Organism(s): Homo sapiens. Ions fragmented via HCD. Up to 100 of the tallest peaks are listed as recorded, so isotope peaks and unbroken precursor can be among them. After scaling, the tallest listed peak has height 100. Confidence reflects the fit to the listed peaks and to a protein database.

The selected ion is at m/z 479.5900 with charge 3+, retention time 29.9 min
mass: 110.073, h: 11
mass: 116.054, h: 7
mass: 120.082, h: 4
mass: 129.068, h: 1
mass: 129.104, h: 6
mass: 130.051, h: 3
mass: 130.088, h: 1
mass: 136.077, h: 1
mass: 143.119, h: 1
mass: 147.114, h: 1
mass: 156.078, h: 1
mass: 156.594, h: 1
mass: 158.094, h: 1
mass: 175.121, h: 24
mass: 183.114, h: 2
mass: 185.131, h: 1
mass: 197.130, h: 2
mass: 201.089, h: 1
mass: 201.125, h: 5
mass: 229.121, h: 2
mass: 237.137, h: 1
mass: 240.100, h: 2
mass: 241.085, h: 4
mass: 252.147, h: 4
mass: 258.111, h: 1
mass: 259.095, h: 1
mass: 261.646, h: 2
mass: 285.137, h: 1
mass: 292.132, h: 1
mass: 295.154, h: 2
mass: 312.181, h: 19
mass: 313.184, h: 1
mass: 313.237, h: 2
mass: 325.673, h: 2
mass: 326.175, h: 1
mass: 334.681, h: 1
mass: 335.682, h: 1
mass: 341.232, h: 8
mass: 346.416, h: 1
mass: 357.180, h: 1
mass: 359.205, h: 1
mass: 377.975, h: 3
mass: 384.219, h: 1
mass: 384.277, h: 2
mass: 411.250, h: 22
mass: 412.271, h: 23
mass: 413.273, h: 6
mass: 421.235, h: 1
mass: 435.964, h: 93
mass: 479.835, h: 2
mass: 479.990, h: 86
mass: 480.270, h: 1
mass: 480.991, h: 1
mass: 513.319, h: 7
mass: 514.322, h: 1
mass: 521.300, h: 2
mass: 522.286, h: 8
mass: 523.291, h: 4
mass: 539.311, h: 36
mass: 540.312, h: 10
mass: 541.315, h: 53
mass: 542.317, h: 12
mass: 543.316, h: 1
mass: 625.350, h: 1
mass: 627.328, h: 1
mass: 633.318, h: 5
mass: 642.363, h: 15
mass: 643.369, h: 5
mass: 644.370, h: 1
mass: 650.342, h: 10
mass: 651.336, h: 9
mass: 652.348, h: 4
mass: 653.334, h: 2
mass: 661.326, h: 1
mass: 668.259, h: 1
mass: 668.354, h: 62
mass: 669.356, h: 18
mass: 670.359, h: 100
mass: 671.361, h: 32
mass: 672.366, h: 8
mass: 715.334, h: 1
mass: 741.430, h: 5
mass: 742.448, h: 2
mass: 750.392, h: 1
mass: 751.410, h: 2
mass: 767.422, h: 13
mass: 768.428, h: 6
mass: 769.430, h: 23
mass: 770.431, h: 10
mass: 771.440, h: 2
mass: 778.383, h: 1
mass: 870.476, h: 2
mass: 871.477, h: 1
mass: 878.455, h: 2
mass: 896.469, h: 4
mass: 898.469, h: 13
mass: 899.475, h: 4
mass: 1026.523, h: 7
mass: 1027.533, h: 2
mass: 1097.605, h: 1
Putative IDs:
1) RALAEEVEQVHR [fairly confident]
PTMs: none | Bonds covered: 9 of 11 | Protein: Apolipoprotein L2 (APOL2, Q9BQE5) | Organism: Homo sapiens | Neutral mass: 1435.748 Da | Residues the ladder does not order: R1-L3
Fragment assignments:
imm. H	110.073
y2++	156.594
y1-NH3	158.094
y1	175.121
internal AL	185.131
internal AE	201.089
internal EV-CO	201.125
internal EV	229.121
internal VH	237.137
internal EQ-H2O	240.100
internal EE-H2O	241.085
internal EQ	258.111
internal EE	259.095
y4-NH3++	261.646
y2-NH3	295.154
y2	312.181
y2 iso1	313.184
a3	313.237
y5-H2O++	325.673
y5-H2O++ iso1	326.175
y5++	334.681
b3	341.232
internal VEQ	357.180
y6++	384.219
a4	384.277
y3	411.250
b4	412.271
b4 iso1	413.273
a5	513.319
a5 iso1	514.322
y4-H2O	521.300
y4-NH3	522.286
y4-NH3 iso1	523.291
y4	539.311
y4 iso1	540.312
b5	541.315
b5 iso1	542.317
b5 iso2	543.316
a6	642.363
a6 iso1	643.369
a6 iso2	644.370
y5-H2O	650.342
b6-H2O	652.348
b6-NH3	653.334
y5	668.354
y5 iso1	669.356
b6	670.359
b6 iso1	671.361
b6 iso2	672.366
a7	741.430
y6-NH3	750.392
y6	767.422
y6 iso1	768.428
b7	769.430
b7 iso1	770.431
b7 iso2	771.440
a8	870.476
a8 iso1	871.477
y7-H2O	878.455
y7	896.469
b8	898.469
b8 iso1	899.475
b9	1026.523
b9 iso1	1027.533